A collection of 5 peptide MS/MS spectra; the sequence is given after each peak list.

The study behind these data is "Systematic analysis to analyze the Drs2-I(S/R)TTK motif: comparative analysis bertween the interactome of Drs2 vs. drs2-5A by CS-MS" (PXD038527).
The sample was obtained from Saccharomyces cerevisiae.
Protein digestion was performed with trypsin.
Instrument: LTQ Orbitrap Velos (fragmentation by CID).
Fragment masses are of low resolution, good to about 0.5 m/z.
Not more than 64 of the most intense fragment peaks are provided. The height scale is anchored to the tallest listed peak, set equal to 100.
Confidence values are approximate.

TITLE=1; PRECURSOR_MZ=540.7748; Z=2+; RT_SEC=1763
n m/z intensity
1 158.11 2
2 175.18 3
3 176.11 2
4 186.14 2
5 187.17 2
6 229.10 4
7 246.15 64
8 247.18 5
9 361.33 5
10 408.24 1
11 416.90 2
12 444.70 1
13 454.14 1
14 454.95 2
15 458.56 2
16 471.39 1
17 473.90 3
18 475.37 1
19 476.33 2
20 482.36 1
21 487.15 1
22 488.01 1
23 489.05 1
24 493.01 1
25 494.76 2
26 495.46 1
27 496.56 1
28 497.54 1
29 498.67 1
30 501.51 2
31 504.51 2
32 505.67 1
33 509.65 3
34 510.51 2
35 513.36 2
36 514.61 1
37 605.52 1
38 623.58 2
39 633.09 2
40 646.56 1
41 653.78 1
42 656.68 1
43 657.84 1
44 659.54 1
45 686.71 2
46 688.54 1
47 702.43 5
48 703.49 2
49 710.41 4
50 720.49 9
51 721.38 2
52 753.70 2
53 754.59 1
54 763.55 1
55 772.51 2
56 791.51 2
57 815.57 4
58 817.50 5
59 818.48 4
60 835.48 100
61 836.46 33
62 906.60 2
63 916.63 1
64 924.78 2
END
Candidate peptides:
1) FTISRDN(+0.98)AR (very high)
Monoisotopic mass: 1079.5360 Da
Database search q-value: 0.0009
Assignments: y1 (175.18), y2 (246.15), y3 (361.33), y4 (476.33), b6 (720.49), b6 M+1 (721.38), y7-NH3 (815.57), b7-H2O (817.50), b7 (835.48), b7 M+1 (836.46), b8 (906.60)

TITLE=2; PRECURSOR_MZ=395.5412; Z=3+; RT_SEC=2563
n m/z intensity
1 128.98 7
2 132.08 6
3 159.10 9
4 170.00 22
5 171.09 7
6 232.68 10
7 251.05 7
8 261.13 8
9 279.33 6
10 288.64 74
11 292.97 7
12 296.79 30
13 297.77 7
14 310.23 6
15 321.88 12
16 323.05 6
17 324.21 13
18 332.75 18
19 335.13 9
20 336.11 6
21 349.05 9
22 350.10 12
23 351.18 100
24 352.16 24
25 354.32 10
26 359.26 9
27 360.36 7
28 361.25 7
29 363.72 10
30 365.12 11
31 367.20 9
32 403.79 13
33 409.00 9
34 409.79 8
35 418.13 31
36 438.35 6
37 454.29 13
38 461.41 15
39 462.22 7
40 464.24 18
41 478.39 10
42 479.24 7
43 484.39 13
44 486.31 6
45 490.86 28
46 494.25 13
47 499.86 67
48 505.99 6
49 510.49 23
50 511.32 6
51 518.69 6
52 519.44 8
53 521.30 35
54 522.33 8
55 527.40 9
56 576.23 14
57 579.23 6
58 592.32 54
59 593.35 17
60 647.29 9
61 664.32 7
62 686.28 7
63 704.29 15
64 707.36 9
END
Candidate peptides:
1) WYKN(+0.98)AGLGFK (high)
Monoisotopic mass: 1183.6026 Da
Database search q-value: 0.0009
Assignments: Imm-W (159.10), y4++ (232.68), y5++ (261.13), y6++ (296.79), b5++ (332.75), b2 (350.10), y3 (351.18), y3 M+1 (352.16), y7++ (354.32), y8++ or b7++ (418.13), y4 (464.24), y9++ (499.86), y5 (521.30), y5 M+1 (522.33), b4-NH3 (576.23), y6 (592.32), b5 (664.32), y7 (707.36)

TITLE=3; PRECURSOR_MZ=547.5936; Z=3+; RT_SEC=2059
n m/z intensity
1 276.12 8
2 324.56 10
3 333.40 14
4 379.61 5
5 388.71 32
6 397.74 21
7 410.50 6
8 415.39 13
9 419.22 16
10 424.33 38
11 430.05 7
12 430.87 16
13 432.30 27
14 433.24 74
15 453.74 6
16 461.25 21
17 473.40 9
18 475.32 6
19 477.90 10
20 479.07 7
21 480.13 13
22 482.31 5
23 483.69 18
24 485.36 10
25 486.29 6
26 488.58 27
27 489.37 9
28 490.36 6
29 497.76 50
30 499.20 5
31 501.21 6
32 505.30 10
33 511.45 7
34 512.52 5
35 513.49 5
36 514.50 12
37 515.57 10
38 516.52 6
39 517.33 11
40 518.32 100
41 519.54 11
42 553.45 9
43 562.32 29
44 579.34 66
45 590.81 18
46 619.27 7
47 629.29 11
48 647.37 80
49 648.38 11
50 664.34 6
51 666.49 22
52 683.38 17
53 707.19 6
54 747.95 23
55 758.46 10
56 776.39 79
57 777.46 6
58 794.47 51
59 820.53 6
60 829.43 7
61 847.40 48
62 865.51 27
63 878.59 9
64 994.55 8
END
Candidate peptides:
1) RGFAFSQAEEGGQEK (very high)
Monoisotopic mass: 1639.7590 Da
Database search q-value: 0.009
Assignments: y2 (276.12), y7++ (388.71), b7++ (397.74), y8-H2O++ or b4-NH3 (415.39), y8++ (424.33), b4 (432.30), b8++ (433.24), y4 (461.25), y9++ (488.58), b9++ (497.76), y5-NH3 (501.21), y5 (518.32), b10-H2O++ (553.45), b10++ or b5-NH3 (562.32), b5 (579.34), b11++ (590.81), b12++ (619.27), y6 (647.37), b6 (666.49), b13++ (683.38), b14++ (747.95), y7 (776.39), b7 (794.47), y8-H2O (829.43), y8 (847.40), b8 (865.51), b9 (994.55)

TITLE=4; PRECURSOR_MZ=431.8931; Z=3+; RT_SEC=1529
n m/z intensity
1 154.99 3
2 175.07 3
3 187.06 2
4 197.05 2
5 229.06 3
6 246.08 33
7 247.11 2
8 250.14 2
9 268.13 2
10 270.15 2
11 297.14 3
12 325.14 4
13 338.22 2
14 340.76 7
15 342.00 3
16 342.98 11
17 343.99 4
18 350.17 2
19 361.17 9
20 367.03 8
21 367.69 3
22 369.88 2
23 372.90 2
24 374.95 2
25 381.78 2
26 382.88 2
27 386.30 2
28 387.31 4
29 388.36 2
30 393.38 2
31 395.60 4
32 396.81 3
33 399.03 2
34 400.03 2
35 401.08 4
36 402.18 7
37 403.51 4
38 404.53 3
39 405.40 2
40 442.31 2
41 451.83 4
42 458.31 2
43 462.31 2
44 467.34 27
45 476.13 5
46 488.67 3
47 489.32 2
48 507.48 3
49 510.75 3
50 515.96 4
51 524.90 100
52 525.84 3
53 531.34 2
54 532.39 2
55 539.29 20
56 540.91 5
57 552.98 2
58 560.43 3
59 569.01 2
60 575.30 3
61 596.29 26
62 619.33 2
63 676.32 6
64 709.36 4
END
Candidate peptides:
1) GRFTISRDN(+0.98)AR (very high)
Monoisotopic mass: 1292.6585 Da
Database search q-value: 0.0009
Assignments: y1 (175.07), y2 (246.08), y3-H2O or b3-H2O (342.98), y3 or b3 (361.17), y8++ or b8++ (467.34), y4 (476.13), b9++ (524.90), b5 (575.30)

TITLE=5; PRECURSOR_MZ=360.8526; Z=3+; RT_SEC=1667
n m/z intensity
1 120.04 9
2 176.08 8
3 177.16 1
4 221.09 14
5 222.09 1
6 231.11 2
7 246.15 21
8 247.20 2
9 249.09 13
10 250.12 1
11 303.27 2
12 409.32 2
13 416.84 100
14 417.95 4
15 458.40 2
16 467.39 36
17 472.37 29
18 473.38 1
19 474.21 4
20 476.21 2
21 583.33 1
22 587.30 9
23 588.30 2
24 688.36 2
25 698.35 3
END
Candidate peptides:
1) FTISRDN(+0.98)AR (high)
Monoisotopic mass: 1079.5360 Da
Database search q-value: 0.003
Assignments: Imm-F (120.04), a2 (221.09), b2-H2O (231.11), y2 (246.15), b2 (249.09), y7++ (416.84), y8++ (467.39), y4 (476.21), b5-H2O (587.30)